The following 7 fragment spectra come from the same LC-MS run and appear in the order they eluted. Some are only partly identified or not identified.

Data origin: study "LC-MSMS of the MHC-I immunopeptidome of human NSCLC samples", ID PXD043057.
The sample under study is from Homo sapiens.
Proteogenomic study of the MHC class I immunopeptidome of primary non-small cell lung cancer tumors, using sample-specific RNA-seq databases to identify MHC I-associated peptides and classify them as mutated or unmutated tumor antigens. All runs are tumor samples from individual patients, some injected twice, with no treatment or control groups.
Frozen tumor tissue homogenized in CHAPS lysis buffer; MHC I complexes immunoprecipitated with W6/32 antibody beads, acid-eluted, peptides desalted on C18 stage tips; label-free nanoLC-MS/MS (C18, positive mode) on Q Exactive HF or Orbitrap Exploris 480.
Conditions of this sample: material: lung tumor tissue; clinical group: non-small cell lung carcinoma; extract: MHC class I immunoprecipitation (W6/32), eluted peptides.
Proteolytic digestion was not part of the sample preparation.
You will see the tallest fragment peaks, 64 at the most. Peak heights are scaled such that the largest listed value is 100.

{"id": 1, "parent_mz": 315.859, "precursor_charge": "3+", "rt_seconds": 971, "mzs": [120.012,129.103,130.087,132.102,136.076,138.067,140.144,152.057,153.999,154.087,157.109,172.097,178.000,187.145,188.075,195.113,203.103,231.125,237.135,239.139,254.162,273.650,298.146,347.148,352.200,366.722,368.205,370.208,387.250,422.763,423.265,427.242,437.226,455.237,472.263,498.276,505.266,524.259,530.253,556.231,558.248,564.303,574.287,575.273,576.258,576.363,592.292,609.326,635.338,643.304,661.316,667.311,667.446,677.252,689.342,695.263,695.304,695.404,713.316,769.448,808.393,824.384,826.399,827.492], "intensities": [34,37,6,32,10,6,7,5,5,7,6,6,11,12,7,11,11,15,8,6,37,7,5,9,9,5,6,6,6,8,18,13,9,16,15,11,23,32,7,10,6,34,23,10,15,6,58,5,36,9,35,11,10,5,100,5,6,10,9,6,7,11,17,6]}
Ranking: {"RPPPKHTL": "probable"}
Assignments:
  132.102 y1 +L
  370.208 y3 +HT
  254.162 b2 +RP
  576.363 b5 +PPK
  352.200 y3-H2O
  237.135 b2-NH3
  695.404 b6-H2O

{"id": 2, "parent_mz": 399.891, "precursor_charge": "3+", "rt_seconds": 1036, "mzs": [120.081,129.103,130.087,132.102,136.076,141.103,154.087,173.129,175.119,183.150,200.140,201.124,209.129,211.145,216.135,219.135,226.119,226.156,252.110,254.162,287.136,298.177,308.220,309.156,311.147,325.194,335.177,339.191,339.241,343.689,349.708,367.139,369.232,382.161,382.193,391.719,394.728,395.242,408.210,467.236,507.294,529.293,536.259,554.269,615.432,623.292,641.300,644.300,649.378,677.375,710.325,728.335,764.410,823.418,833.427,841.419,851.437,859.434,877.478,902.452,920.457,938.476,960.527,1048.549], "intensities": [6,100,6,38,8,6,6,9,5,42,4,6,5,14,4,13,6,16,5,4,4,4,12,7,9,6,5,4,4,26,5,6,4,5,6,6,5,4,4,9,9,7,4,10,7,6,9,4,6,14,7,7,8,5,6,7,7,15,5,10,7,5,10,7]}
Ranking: {"KPISKGGHSSSL": "probable"}
Assignments:
  132.102 y1 +L
  219.135 y2 +S
  644.300 y7
  859.434 y9 +SK
  226.156 b2 +KP
  339.241 b3 +I
  201.124 y2-H2O
  841.419 y9-H2O
  209.129 b2-NH3
  394.728 b8-NH3^2
  1048.549 b11-H2O

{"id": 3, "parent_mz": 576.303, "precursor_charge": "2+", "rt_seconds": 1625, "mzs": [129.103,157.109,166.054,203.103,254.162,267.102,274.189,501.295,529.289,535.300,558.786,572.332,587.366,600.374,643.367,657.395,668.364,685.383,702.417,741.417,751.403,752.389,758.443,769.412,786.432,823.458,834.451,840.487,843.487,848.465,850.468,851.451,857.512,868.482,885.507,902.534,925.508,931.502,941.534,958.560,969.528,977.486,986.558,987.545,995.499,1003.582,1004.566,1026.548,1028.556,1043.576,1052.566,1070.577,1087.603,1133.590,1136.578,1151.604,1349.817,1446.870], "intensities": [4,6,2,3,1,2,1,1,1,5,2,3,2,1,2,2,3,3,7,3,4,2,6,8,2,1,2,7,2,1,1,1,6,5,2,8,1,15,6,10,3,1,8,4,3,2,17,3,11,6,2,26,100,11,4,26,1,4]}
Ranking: {"RPFQRTVTM[+15.9949]": "probable"}
Assignments:
  166.054 y1 +M[+15.9949]
  267.102 y2 +T
  995.499 y8
  254.162 b2 +RP
  529.289 b4 +FQ
  685.383 b5 +R
  786.432 b6 +T
  885.507 b7 +V
  986.558 b8 +T
  203.103 y2-CH4SO
  834.451 y7-CH4SO
  931.502 y8-CH4SO
  977.486 y8-H2O
  668.364 b5-NH3
  769.412 b6-NH3
  868.482 b7-NH3
  969.528 b8-NH3
  501.295 a4
  657.395 a5
  758.443 a6
  857.512 a7
  958.560 a8
  1151.604 p

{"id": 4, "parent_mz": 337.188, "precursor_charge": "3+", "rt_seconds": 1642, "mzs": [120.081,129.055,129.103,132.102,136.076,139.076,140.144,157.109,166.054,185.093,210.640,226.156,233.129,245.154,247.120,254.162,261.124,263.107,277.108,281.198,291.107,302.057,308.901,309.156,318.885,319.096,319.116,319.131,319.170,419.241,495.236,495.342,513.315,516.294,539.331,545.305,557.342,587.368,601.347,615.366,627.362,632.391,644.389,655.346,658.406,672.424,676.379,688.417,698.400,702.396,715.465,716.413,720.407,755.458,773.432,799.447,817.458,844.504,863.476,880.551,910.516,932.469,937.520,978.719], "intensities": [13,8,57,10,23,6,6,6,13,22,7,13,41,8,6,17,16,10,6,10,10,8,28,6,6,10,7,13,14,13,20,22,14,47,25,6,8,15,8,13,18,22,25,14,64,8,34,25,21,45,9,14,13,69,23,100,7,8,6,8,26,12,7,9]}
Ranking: unidentified

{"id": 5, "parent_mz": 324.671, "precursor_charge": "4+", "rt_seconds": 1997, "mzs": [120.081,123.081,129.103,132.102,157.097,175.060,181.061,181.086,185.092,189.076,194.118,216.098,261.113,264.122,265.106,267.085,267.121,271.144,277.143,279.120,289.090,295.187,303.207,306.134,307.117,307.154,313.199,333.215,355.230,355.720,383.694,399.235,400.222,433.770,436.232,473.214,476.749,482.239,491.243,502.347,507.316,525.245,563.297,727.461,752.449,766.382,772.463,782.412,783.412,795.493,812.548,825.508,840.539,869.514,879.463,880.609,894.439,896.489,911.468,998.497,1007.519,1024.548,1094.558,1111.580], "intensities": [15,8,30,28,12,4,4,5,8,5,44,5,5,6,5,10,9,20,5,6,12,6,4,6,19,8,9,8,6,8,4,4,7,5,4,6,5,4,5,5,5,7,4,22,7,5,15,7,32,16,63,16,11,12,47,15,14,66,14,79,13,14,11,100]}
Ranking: {"SPSQPHRRMSL": "confident"}
Assignments:
  132.102 y1 +L
  400.222 y6^2
  896.489 y7 +P
  1024.548 y8 +Q
  1111.580 y9 +S
  185.092 b2 +SP
  782.412 y6-NH3
  879.463 y7-NH3
  1007.519 y8-NH3
  1094.558 y9-NH3
  157.097 a2

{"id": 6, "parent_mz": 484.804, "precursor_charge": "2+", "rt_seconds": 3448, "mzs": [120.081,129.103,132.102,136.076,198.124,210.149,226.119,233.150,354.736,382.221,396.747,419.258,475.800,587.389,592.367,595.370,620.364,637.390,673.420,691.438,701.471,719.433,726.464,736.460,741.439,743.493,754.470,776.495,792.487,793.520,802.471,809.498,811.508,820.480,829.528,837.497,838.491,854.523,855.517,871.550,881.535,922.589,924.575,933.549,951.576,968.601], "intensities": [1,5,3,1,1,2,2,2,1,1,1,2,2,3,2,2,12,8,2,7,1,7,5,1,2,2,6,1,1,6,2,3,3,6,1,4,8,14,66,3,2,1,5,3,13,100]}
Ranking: {"PQRVRVTL": "confident"}
Assignments:
  132.102 y1 +L
  233.150 y2 +T
  587.389 y5 +VRV
  743.493 y6 +R
  871.550 y7 +Q
  226.119 b2 +PQ
  382.221 b3 +R
  637.390 b5 +VR
  736.460 b6 +V
  419.258 b7^2 +T
  726.464 y6-NH3
  854.523 y7-NH3
  620.364 b5-NH3
  719.433 b6-NH3
  820.480 b7-NH3
  198.124 a2
  475.800 p-H2O^2
  968.601 p

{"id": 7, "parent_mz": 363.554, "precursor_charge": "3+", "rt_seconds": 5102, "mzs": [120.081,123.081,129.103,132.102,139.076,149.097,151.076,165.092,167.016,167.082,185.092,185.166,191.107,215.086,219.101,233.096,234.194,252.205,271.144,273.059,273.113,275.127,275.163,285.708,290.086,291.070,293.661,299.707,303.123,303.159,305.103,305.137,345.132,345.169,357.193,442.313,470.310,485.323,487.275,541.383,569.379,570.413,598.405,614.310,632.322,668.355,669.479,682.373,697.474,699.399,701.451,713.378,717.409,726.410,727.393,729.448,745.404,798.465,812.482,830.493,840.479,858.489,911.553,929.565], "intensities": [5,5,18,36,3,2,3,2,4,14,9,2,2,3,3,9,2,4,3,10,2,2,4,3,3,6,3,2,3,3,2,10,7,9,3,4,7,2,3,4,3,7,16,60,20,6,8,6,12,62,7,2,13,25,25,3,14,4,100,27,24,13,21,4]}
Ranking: no reliable match